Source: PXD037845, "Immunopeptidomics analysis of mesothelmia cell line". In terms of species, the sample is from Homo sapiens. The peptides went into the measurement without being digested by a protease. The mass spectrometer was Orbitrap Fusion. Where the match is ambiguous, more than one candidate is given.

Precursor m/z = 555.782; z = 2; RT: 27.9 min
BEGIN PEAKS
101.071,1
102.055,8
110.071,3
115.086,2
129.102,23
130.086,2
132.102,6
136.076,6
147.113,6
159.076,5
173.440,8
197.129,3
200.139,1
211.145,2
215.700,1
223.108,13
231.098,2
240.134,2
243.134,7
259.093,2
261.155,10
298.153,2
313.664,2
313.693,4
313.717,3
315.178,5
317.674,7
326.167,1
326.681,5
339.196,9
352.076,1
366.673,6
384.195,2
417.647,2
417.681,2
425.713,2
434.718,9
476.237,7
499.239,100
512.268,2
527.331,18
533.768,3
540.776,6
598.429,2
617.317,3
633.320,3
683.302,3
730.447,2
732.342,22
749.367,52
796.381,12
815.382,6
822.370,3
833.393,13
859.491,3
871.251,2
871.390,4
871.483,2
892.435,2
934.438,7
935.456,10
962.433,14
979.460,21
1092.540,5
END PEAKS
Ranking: {"SARYRDTEL": "99%"}
Formula: C46H75N15O17 | Calculated monoisotopic mass: 1109.5465 Da | Backbone bonds with an ion: 8 of 8
Annotation:
mz,ion
132.102,y1
633.320,y5
796.381,y6
512.268,y8++
159.076,b2
315.178,b3
317.674,b5++
749.367,b6
425.713,b7++
979.460,b8
243.134,y2-H2O
935.456,y7-NH3
298.153,b3-NH3
617.317,b5-NH3
732.342,b6-NH3
366.673,b6-NH3++
833.393,b7-NH3
962.433,b8-NH3
102.055,imm E
136.076,imm Y